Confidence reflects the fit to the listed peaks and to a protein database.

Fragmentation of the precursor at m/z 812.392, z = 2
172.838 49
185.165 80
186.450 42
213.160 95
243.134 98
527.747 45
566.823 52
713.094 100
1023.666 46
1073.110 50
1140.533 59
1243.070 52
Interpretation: unidentified

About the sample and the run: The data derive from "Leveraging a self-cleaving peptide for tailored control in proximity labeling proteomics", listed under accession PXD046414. Sample source (organism): Homo sapiens. Recorded for this sample: material: cells; extract: streptavidin pull-down of biotinylated proteins. The proteins had been digested by trypsin. Instrument | Q Exactive HF. The peak lists were processed by MaxQuant, which moves fragments of known charge to their 1+ m/z.